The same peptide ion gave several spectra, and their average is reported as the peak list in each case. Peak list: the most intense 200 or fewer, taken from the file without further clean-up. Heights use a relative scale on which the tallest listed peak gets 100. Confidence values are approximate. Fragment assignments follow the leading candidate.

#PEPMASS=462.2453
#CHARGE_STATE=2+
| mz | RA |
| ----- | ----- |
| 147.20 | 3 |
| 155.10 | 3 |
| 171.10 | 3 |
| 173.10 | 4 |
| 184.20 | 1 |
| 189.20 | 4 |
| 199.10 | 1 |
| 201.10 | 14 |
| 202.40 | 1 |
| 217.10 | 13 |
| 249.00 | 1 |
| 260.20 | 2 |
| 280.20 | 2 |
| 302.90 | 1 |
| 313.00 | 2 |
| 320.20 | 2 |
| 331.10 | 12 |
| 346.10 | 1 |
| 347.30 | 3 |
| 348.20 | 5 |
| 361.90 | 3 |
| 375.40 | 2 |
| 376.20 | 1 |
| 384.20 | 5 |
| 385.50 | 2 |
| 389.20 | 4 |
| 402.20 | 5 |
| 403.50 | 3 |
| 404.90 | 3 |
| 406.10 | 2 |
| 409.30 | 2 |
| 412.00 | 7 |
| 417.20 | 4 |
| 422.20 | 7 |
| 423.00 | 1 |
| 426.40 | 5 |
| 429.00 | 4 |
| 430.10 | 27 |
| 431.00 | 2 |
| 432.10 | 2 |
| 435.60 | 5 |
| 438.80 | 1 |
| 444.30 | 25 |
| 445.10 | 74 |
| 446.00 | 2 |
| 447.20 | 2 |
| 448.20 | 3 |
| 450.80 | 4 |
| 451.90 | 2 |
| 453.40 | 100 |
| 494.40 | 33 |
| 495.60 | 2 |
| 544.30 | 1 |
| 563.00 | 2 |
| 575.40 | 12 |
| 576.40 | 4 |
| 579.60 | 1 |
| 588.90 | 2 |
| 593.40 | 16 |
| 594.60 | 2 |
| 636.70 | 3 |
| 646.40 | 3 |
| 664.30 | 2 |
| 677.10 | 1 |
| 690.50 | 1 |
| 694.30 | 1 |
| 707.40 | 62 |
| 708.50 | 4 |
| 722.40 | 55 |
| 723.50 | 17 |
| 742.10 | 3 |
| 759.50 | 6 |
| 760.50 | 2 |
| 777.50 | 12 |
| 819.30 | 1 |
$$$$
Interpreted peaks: parent-H2O++ (453.40), y6 (707.40), y4 (494.40), b4 (430.10), y5 (593.40), b2 (217.10), b7 (777.50), b5-H2O or y5-H2O (575.40), b3 (331.10), b7-H2O (759.50), a2 (189.20), y6 iso1 (708.50), y1 (147.20), b6-H2O (646.40), b4 iso1 (431.00), y2 (260.20), b6 (664.30), y5 iso1 (594.60)
Best candidate: DTNVYALK (99%)
Chemical formula: C41H66N10O14; Monoisotopic mass: 922.4760 Da; From protein: Midasin (mdn1, O94248); Protein's organism: Schizosaccharomyces pombe

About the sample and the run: The sample comes from Schizosaccharomyces pombe. Fragmentation method: CID. Fragment tolerance: 0.5 m/z.